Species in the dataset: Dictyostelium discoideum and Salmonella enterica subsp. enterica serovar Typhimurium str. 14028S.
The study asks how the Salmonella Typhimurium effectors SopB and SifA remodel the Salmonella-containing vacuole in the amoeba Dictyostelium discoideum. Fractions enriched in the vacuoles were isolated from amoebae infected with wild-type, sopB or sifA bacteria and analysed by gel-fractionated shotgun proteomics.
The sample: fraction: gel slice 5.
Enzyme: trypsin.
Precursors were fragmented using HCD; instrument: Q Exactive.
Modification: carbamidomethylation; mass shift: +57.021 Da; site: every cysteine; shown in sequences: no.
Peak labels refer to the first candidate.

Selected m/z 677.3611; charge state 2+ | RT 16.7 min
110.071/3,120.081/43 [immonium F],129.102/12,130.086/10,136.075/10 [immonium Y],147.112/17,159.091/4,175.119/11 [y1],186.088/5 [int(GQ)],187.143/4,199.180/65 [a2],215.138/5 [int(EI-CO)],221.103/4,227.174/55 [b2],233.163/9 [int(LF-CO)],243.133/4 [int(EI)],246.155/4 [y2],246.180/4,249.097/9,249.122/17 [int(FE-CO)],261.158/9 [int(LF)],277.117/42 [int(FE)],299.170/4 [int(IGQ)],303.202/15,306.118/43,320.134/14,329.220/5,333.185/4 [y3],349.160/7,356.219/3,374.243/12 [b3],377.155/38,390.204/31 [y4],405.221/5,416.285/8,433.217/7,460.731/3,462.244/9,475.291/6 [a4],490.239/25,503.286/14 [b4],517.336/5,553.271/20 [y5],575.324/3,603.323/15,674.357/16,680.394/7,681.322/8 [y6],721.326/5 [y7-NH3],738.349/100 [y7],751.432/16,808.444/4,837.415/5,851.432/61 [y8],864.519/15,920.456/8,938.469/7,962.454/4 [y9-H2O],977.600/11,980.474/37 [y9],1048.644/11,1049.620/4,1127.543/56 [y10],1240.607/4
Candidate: LLFEIGQYGSAR (prob. 99%)
Mods: none
Elemental formula: C62H96N16O18
Monoisotopic mass: 1352.7089 Da
Error: -0.9 ppm
Share of listed intensity explained: 63%
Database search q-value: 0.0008
Source protein: Eukaryotic translation initiation factor 3 subunit E (eif3E, Q54CC5)
Location: 177-188
Organism: Dictyostelium discoideum
Order not shown by the fragments: none